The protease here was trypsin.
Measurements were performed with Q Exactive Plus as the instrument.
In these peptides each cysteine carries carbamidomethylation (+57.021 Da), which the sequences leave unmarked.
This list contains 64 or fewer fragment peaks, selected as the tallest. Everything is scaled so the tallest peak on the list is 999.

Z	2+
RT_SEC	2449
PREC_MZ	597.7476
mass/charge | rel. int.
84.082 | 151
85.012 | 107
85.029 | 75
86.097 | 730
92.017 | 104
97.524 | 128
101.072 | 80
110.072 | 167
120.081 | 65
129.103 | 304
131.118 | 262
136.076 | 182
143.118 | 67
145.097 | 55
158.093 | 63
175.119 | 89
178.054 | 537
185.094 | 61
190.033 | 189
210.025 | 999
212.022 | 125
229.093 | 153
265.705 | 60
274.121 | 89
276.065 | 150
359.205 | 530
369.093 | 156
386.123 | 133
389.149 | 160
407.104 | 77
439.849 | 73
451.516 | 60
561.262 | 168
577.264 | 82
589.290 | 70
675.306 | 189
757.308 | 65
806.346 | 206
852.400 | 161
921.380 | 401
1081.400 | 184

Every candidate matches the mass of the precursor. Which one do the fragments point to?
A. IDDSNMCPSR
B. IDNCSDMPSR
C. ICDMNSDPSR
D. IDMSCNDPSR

The peptide is ICDMNSDPSR (C). Matching b and y ions: 3 for A, 3 for B, 9 for C and 3 for D.

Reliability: 0.99
Fragment matches: 86.097 imm L/I, 359.205 y3+, 921.380 y8+, 806.346 y7+, 675.306 y6+, 1081.400 y9+, 561.262 y5+, 389.149 b3+, 175.119 y1+, 274.121 b2+, 407.104 internal CDM, 158.093 y1-NH3+